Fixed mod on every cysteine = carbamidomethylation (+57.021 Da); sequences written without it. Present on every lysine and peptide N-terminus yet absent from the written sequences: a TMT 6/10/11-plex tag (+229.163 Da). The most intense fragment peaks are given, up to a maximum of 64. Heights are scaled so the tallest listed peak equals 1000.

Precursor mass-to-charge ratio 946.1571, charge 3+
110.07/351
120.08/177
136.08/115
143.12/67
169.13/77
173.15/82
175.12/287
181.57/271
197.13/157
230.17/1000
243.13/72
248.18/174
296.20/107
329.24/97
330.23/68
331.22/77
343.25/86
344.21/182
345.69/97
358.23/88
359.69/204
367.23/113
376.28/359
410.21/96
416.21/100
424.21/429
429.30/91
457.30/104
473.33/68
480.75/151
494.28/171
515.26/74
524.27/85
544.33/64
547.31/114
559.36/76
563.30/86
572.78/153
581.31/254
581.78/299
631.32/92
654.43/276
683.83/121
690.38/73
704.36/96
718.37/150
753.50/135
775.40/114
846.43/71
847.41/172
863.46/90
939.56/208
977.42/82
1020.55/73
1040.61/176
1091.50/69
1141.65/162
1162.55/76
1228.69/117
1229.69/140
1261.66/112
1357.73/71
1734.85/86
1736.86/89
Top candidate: unassigned
Precursor neutral mass: 2835.449 Da

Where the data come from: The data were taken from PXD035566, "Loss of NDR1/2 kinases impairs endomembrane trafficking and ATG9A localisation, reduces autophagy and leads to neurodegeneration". The sample originates from Mus musculus. Recorded for this sample: strain: C57BL/6J background; material: hippocampus; time: postnatal day 20; extract: total proteome (phospho-enrichment flow-through), high-pH reversed-phase fraction; tmt mix: 5 control and 5 Ndr1/2 double knockout hippocampi; fraction: high-pH fraction 4. The peptides result from digestion with trypsin. Data were collected with HCD fragmentation on Orbitrap Eclipse.